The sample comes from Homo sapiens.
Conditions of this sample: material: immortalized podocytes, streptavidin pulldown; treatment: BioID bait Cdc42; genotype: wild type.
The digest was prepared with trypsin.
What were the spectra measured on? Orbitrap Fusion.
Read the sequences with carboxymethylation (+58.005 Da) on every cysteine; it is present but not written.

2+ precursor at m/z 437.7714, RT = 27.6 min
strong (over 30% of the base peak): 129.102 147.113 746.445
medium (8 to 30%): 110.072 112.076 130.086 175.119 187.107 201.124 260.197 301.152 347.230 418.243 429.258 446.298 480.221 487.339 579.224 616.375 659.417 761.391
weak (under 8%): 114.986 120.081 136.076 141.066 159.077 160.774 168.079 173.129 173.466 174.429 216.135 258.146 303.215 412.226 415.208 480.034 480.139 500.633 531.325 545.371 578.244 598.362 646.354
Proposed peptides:
#1 KSNVVSLK, very high, 99%
Modified residues: none; Molecular formula: C38H71N11O12; Precursor error: -0.1 ppm; Backbone bonds with an ion: 7 of 7; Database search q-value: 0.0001; From protein: Nucleolar complex protein 3 homolog (NOC3L, Q8WTT2); Position in protein: 326-333; Species: Homo sapiens
Marked peaks: y1-H2O+ at 129.102 | y7+ at 746.445 | y1+ at 147.113 | y1-NH3+ at 130.086 | y3+ at 347.230 | p-NH3++ at 429.258 | y4+ at 446.298 | y2+ at 260.197 | internal SNV at 301.152 | y6+ at 659.417 | b4-NH3+ at 412.226 | y5+ at 545.371 | b2+ at 216.135